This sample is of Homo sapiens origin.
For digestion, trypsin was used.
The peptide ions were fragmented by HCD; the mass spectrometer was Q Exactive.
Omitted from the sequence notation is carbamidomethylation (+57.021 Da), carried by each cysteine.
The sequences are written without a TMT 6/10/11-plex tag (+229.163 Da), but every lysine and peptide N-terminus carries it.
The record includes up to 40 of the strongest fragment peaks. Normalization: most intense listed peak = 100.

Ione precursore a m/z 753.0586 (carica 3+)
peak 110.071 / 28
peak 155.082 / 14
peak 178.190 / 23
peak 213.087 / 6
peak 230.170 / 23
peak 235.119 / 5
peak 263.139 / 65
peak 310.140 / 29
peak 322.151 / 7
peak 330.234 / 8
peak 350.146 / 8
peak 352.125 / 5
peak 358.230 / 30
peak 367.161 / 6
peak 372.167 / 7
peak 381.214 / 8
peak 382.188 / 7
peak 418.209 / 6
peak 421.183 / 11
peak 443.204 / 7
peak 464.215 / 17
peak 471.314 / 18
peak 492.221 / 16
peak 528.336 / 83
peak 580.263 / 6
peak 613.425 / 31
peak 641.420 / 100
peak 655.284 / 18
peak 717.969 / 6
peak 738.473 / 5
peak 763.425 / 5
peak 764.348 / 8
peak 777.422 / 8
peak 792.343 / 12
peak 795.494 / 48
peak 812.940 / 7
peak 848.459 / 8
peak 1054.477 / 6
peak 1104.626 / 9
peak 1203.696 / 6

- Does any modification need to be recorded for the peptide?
  Nope.

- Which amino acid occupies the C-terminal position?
  Phenylalanine [F].

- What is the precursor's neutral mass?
  2256.154 Da, the result of (m/z minus 1.00728) times 3.

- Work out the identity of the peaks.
  263.139  y2
1054.477  y9
358.230  b1
471.314  b2
528.336  b3
641.420  b4
738.473  b5
795.494  b6
1104.626  b9
1203.696  b10
382.188  y3-H2O
330.234  a1
613.425  a4
155.082  int(PG)
213.087  int(PD)
235.119  int(HP)
310.140  int(PPD)
350.146  int(PDH)
367.161  int(GPPD)
372.167  int(AYH)
421.183  int(PDHA)
443.204  int(HAAY)
464.215  int(PGPPD)
492.221  int(PDHAA)
655.284  int(PDHAAY)
110.071  H immonium
230.170  tag ion

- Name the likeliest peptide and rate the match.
  QLGLPGPPDVPDHAAYHPF - 0.99